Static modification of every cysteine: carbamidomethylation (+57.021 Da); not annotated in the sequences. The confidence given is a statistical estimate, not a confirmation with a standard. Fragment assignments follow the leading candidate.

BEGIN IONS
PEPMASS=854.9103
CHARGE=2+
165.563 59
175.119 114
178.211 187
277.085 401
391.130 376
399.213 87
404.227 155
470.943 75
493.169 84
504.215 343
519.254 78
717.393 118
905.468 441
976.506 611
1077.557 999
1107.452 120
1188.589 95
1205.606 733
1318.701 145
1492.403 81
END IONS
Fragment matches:
y1: 175.119
y4: 404.227
y5: 519.254
y7: 717.393
y9: 905.468
y10: 976.506
y11: 1077.557
y12: 1205.606
y13: 1318.701
b2: 277.085
b3: 391.130
b4: 504.215
y12-NH3: 1188.589
Proposed peptide: M(ox)ENLQTASTVVDASAR, 99%
Modified residues: oxidation on M1 | Elemental formula: C68H117N21O28S | Intensity explained: 87% | Species: Trichoplusia ni | Neutral mass: 1707.806 Da | Residues the ladder does not order: M1-E2, S8-T9, A13-A15

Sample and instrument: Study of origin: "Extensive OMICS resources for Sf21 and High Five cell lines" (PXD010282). Organisms in this study: Spodoptera frugiperda and Trichoplusia ni. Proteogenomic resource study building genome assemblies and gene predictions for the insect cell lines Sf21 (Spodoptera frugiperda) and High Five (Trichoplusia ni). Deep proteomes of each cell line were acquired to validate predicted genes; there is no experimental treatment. Proteins were cut into peptides with trypsin. These are deconvoluted peaks, so an ion of higher charge, the precursor included, can appear at its 1+ m/z.